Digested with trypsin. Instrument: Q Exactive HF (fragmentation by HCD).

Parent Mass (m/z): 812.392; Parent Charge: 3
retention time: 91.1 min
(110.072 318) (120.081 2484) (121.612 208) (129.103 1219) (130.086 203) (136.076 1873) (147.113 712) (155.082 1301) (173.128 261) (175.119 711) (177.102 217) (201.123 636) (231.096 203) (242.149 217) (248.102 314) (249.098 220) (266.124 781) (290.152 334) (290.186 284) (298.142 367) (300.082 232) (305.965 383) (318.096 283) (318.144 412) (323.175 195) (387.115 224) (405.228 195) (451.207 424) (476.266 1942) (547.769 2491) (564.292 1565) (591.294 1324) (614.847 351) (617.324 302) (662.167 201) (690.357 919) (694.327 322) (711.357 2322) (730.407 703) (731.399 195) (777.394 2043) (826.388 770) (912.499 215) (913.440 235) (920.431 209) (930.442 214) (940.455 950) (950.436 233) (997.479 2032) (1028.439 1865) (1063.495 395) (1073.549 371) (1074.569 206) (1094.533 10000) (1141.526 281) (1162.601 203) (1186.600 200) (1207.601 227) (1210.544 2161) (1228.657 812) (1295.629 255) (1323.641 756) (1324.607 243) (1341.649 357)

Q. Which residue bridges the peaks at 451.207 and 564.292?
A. Subtraction gives 113.085, which matches the residue mass of leucine or isoleucine (L/I) (113.084).

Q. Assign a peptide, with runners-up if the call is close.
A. HQANLFDSDLSLPGYSVDAMVR, probability 99%

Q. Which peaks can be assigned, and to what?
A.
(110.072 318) [Imm-H] (120.081 2484) [Imm-F] (121.612 208) [none] (129.103 1219) [none] (130.086 203) [none] (136.076 1873) [Imm-Y] (147.113 712) [none] (155.082 1301) [PG internal] (173.128 261) [LS-CO internal] (175.119 711) [y1] (177.102 217) [none] (201.123 636) [LS internal] (231.096 203) [none] (242.149 217) [none] (248.102 314) [none] (249.098 220) [b2-NH3] (266.124 781) [b2] (290.152 334) [none] (290.186 284) [none] (298.142 367) [none] (300.082 232) [DSD-H2O internal] (305.965 383) [none] (318.096 283) [DSD internal] (318.144 412) [PGY internal] (323.175 195) [none] (387.115 224) [none] (405.228 195) [y3] (451.207 424) [b4] (476.266 1942) [y4] (547.769 2491) [y10++] (564.292 1565) [b5] (591.294 1324) [y5] (614.847 351) [none] (617.324 302) [none] (662.167 201) [none] (690.357 919) [y6] (694.327 322) [b6-NH3] (711.357 2322) [b6] (730.407 703) [none] (731.399 195) [none] (777.394 2043) [y7] (826.388 770) [b7] (912.499 215) [none] (913.440 235) [none] (920.431 209) [none] (930.442 214) [none] (940.455 950) [y8] (950.436 233) [none] (997.479 2032) [y9] (1028.439 1865) [b9] (1063.495 395) [none] (1073.549 371) [none] (1074.569 206) [none] (1094.533 10000) [y10] (1141.526 281) [b10] (1162.601 203) [none] (1186.600 200) [none] (1207.601 227) [y11] (1210.544 2161) [b11-H2O] (1228.657 812) [none] (1295.629 255) [none] (1323.641 756) [b12-H2O] (1324.607 243) [b12-NH3] (1341.649 357) [b12]

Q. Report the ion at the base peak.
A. m/z 1094.533 corresponds to y10, i.e. the last 10 residues (PGYSVDAMVR), charge 1+.

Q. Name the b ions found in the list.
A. b2, b4, b5, b6, b7, b9, b10 and b12.

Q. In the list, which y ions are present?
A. y1, y3, y4, y5, y6, y7, y8, y9, y10 and y11.